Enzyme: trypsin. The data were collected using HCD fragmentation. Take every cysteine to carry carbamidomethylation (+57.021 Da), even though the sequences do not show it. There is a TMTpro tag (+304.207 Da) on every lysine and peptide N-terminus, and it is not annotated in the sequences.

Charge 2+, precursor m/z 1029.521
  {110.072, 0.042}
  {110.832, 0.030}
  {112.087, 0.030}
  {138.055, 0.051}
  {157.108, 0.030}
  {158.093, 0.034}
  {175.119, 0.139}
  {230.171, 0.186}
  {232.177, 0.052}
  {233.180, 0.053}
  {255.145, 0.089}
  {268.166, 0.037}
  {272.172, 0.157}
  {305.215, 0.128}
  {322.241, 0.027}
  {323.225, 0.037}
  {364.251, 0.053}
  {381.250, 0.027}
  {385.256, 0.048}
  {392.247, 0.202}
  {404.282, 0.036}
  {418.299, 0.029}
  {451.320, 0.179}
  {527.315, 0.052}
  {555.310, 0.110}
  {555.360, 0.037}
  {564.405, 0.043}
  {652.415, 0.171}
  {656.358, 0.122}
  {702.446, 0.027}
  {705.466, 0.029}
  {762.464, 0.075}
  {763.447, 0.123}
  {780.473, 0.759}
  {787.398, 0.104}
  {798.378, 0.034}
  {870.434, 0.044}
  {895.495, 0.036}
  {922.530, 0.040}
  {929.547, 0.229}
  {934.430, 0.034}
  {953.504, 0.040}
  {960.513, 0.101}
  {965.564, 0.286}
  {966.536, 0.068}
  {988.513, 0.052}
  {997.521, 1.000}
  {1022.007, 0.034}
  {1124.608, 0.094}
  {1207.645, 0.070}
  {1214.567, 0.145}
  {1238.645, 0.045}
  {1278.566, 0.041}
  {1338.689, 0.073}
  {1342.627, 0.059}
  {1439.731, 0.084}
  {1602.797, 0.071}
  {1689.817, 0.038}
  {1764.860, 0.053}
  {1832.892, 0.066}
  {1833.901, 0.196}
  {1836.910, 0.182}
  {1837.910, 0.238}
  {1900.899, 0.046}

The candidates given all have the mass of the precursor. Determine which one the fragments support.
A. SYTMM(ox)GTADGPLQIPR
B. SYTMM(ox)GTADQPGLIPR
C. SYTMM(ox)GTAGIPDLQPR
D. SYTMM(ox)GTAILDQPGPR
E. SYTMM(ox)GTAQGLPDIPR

The answer is SYTMM(ox)GTADQPGLIPR, option B.

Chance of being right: 0.98
Annotation: 997.521 is precursor-CH4SO^2, 780.473 is y7, 392.247 is b1, 652.415 is y6, 272.172 is y2, 1214.567 is b9-CH4SO, 175.119 is y1, 305.215 is whole tag, 763.447 is y7-NH3, 656.358 is b3, 555.310 is b2, 787.398 is b4, 1124.608 is y11, 255.145 is y2-NH3, 1439.731 is y14-CH4SO, 1338.689 is y13-CH4SO, 1602.797 is y15-CH4SO, 1207.645 is y12-CH4SO, 966.536 is y9, 1342.627 is b10-CH4SO, 364.251 is a1, 527.315 is a2, 385.256 is y3, 870.434 is b5-CH4SO, 1278.566 is b9, 268.166 is internal-PGL, 555.360 is y5, 895.495 is y8, 934.430 is b5, 158.093 is y1-NH3, 157.108 is y1-H2O, 112.087 is imm(R-NH3), 381.250 is internal-PGLI